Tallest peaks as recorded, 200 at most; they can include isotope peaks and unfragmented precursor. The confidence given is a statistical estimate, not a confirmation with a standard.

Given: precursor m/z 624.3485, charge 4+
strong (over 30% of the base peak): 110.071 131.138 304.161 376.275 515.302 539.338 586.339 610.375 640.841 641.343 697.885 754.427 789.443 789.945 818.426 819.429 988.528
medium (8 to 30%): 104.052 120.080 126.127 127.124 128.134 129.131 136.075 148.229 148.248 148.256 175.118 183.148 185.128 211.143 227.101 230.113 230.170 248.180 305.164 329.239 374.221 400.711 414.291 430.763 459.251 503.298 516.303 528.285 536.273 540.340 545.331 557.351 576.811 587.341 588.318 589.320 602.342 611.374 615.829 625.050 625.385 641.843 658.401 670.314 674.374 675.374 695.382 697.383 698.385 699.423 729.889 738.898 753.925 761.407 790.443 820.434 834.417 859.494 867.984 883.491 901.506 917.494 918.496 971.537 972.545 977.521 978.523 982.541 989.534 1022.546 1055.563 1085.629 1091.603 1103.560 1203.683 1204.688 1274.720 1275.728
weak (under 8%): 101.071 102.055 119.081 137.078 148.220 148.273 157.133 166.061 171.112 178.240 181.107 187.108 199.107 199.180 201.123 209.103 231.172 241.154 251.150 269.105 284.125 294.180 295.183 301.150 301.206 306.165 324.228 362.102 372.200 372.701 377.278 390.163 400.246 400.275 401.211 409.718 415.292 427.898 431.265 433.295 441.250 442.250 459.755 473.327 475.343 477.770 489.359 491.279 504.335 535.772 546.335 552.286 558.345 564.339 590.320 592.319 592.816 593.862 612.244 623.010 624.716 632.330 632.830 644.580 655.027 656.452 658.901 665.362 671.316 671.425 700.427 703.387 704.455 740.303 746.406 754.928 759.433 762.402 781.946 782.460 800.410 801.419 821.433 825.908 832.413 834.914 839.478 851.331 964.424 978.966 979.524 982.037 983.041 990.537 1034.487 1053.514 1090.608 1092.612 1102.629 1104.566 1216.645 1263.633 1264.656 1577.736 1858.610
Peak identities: 175.12 (y1), 304.16 (y2), 670.31 (y6), 535.77 (y9++), 592.32 (y10++), 640.84 (y11++), 697.38 (y12++), 753.93 (y13++), 789.44 (y14++), 301.21 (b1), 414.29 (b2), 545.33 (b3), 674.37 (b4), 761.41 (b5), 818.43 (b6), 917.49 (b7), 988.53 (b8), 1053.51 (y9-NH3), 632.33 (y11-NH3++), 800.41 (b6-H2O), 324.23 (internal-ILP), 102.06 (imm(E)), 104.05 (imm(M)), 230.17 (cleaved tag), 126.13 (reporter), 127.12 (reporter), 128.13 (reporter), 129.13 (reporter), 131.14 (reporter), 231.17 (cleaved tag 13C), 305.16 (y2 13C), 306.17 (y2 13C2), 415.29 (b2 13C), 546.34 (b3 13C), 592.82 (y10++ 13C), 641.34 (y11++ 13C), 641.84 (y11++ 13C2), 671.32 (y6 13C), 675.37 (b4 13C), 697.89 (y12++ 13C), 698.39 (y12++ 13C2), 789.95 (y14++ 13C), 790.44 (y14++ 13C2), 801.42 (b6-H2O 13C), 819.43 (b6 13C), 820.43 (b6 13C2), 821.43 (b6 13C3), 918.50 (b7 13C), 989.53 (b8 13C), 990.54 (b8 13C2)
Candidate sequences:
#1 (+229.16)-AIMESGVAILPLLMRPPGDER, 99%
Elemental formula: C107[13C]4H189N28[15N]O31S2
Precursor mass error: -0.1 ppm
Intensity explained: 41%
Bond coverage: 15 of 20
Order not shown by the fragments: L13-R15, P16-D19

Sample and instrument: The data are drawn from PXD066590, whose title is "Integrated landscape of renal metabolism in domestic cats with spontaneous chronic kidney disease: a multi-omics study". The sample under study is from Felis catus. Experimental condition: material: kidney cortex. Digest: trypsin. Tandem mass spectra were obtained on Orbitrap Fusion Lumos.